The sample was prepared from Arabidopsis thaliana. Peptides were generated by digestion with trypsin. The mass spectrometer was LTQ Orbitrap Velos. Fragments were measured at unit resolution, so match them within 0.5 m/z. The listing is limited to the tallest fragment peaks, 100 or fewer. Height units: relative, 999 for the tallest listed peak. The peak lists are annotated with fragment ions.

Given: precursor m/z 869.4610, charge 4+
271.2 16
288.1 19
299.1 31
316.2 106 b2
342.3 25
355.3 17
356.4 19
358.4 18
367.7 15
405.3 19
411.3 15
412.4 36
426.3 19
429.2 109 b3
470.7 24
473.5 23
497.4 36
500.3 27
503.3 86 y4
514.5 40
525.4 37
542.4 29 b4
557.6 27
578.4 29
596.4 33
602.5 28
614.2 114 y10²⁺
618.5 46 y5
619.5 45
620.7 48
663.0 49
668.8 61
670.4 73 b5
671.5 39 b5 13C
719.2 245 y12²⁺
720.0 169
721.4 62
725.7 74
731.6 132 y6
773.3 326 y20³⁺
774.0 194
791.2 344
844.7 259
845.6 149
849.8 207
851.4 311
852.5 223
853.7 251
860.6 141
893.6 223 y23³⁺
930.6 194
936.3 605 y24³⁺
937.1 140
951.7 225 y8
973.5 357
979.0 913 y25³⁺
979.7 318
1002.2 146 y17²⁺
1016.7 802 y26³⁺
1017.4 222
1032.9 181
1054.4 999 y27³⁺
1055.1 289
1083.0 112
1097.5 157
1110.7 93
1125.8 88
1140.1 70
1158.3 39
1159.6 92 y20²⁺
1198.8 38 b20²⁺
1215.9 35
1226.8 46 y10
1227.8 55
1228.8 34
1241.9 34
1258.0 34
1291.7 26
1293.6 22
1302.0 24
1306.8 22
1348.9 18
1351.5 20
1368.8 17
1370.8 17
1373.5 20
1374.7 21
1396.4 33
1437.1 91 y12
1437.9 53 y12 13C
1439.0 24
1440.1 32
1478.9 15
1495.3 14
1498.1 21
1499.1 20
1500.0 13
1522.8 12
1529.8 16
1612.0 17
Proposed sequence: WELLQQM[+15.9949]NVGTRPINLEPIFQGYIDSLKR - 99%
Elemental formula: C157H248N42O45S
Error: +0.6 ppm
Bonds covered: 14 of 28
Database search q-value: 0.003
Source protein: Keratin, type II cytoskeletal 2 epidermal (KRT2, P35908)
Observed mass: 3473.815 Da
Residues the ladder does not order: W1-E2, M7-V9, G10-R12, P13-E17, P18-I19, G22-Y23, S26-R29